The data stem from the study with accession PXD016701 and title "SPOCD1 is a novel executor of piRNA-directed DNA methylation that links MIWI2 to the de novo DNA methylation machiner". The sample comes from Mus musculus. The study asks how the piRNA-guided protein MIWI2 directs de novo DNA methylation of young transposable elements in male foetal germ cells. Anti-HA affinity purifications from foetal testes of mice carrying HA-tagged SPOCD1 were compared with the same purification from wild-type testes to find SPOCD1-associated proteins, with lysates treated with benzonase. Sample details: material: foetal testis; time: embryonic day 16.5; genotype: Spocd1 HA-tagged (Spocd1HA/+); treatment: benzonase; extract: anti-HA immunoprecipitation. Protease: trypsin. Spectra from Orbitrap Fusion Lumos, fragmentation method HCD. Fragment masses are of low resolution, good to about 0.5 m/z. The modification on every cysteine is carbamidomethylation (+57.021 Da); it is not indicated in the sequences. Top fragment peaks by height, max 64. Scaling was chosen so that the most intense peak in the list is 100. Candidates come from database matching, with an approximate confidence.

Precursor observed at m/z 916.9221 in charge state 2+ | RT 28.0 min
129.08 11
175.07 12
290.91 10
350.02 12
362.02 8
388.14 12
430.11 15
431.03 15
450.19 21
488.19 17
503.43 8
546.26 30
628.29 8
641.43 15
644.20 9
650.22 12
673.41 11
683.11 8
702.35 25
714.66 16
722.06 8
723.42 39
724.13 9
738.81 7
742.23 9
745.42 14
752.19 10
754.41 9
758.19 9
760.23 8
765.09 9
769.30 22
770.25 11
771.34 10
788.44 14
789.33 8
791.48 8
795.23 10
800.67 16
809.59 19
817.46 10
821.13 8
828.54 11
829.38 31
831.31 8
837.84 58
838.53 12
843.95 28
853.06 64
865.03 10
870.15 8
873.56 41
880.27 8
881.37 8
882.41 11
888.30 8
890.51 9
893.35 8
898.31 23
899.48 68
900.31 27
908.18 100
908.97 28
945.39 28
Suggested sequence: SAGGDENKENERPSAGSK - 99%
Calculated mass: 1831.8296 Da; Mass error: +0.0 ppm; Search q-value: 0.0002; Protein match: Signal recognition particle subunit SRP68 (Srp68, Q8BMA6); Residues: 31-48; Taxon: Mus musculus; Observed mass: 1831.830 Da; Residues whose order the peaks leave open: G4-D5, E6-E9, P13-S14, A15-K18
Assigned peaks:
129.08 → y1-H2O
362.02 → y4
388.14 → b5
546.26 → y6
702.35 → y7
723.42 → y13++
742.23 → b8-NH3
809.59 → y15++
831.31 → y8
837.84 → y16++
870.15 → b9-H2O
873.56 → y17++
888.30 → b9
908.18 → parent-H2O++
945.39 → y9